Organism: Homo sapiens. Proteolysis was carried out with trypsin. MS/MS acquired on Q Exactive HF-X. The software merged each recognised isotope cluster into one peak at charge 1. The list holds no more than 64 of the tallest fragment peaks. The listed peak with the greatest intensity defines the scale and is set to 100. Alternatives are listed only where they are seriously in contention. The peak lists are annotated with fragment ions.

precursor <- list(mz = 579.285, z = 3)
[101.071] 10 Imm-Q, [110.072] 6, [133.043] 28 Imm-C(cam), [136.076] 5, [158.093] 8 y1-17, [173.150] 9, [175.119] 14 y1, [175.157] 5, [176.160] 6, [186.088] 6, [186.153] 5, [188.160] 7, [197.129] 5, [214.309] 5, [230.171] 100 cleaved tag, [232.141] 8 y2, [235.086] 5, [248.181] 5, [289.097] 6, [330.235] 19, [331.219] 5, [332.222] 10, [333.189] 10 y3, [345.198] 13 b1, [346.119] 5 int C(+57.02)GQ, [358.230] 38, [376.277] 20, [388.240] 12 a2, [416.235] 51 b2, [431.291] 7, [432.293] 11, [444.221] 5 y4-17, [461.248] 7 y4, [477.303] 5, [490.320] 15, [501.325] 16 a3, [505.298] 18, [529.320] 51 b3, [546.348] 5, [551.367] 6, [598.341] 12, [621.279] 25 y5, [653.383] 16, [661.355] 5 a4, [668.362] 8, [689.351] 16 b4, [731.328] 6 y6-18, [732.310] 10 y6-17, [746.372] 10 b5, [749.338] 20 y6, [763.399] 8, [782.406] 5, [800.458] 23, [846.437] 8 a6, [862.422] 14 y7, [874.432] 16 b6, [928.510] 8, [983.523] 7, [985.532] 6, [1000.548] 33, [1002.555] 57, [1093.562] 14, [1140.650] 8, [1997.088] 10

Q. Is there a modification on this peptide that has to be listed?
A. Reportable modification: yes; a TMT 6/10/11-plex tag on the N-terminus, carbamidomethylation on C4 and carbamidomethylation on C9.

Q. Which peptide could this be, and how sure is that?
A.
- (+229.16)-DAIC(+57.02)GQLQC(+57.02)QTGR (prob. 99%)

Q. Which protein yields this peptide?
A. Disintegrin and metalloproteinase domain-containing protein 15 (ADAM15, Q13444), residues 575 to 587.

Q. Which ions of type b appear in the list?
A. b1, b2, b3, b4, b5 and b6.

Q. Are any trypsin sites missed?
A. Zero.

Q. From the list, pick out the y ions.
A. y1, y2, y3, y4, y5, y6 and y7.